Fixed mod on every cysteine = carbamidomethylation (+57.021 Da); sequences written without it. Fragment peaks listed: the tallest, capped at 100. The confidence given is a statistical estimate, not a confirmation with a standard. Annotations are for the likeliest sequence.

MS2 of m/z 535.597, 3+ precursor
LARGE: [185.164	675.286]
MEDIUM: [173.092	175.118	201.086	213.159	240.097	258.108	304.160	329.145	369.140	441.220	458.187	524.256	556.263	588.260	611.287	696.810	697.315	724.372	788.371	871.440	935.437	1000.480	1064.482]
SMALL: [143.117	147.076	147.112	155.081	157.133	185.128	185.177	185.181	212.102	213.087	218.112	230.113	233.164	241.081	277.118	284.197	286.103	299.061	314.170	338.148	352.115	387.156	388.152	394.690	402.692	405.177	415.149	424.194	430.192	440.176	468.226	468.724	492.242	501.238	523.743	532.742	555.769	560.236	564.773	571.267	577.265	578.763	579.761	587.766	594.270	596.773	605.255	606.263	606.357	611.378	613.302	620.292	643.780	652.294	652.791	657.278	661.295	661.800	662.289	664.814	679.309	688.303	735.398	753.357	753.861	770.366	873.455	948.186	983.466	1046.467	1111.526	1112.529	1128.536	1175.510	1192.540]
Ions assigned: {"175.118": "y1", "304.160": "y2", "441.220": "y3", "588.260": "y4", "675.286": "y5", "338.148": "y5 2+", "788.371": "y6", "394.690": "y6 2+", "935.437": "y7", "468.226": "y7 2+", "1064.482": "y8", "532.742": "y8 2+", "1192.540": "y9", "596.773": "y9 2+", "661.295": "y10 2+", "696.810": "y11 2+", "753.357": "y12 2+", "213.159": "b2", "284.197": "b3", "424.194": "y3-NH3", "524.256": "y4-CH4SO", "611.287": "y5-CH4SO", "657.278": "y5-H2O", "329.145": "y5-H2O 2+", "724.372": "y6-CH4SO", "770.366": "y6-H2O", "871.440": "y7-CH4SO", "1000.480": "y8-CH4SO", "1046.467": "y8-H2O", "523.743": "y8-H2O 2+", "1128.536": "y9-CH4SO", "1175.510": "y9-NH3", "564.773": "y9-CH4SO 2+", "587.766": "y9-H2O 2+", "652.294": "y10-H2O 2+", "664.814": "y11-CH4SO 2+", "688.303": "y11-NH3 2+", "185.164": "a2", "157.133": "LA-CO internal", "173.092": "AE-CO internal", "185.128": "LA internal", "201.086": "AE internal", "230.113": "EQ-CO internal", "240.097": "EQ-H2O internal", "258.108": "EQ internal", "277.118": "EF internal", "314.170": "LAE internal", "405.177": "QEF internal", "458.187": "AEQE internal", "652.791": "y10-H2O 2+ isotope", "661.800": "y10 2+ isotope", "697.315": "y11 2+ isotope", "753.861": "y12 2+ isotope"}
ID: VLAEQEFLSM[Oxidation]HER
Est. probability: 99%
Molecular formula: C69H109N19O23S
Theoretical neutral mass: 1603.7664 Da
Intensity explained: 83%

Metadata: The sample: organism: Bdellovibrio bacteriovorus; material: cells; extract: whole cell extract; method: Q Exactive, HCD, 120 min gradient. Peptides were produced with trypsin as the protease. Which fragmentation method? HCD.